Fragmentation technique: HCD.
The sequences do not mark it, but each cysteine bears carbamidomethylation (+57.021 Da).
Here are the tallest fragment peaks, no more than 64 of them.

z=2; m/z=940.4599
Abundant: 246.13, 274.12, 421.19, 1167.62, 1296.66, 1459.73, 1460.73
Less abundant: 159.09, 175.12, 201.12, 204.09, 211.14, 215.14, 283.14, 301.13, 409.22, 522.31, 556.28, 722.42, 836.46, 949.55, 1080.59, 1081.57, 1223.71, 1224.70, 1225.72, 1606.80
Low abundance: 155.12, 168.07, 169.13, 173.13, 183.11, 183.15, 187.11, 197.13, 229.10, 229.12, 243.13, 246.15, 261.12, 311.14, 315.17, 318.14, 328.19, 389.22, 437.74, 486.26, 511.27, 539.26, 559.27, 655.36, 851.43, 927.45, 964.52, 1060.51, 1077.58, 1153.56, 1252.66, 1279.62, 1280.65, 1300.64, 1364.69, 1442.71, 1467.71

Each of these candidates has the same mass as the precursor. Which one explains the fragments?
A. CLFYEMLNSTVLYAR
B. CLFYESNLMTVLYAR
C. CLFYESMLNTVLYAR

Option C: CLFYESMLNTVLYAR. Series b and y, matched ions: 11 for A, 12 for B and 14 for C.

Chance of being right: 0.99
Ions assigned: 175.12 [y1], 246.15 [y2], 409.22 [y3], 522.31 [y4], 722.42 [y6], 836.46 [y7], 949.55 [y8], 1080.59 [y9], 1167.62 [y10], 1296.66 [y11], 1459.73 [y12], 1606.80 [y13], 274.12 [b2], 421.19 [b3], 1279.62 [y11-NH3], 1442.71 [y12-NH3], 851.43 [y14-H2O^2], 246.13 [a2], 173.13 [TV-CO internal], 183.11 [TV-H2O internal], 201.12 [TV internal], 283.14 [FY-CO internal], 311.14 [FY internal], 315.17 [NTV internal], 1460.73 [y12 iso1]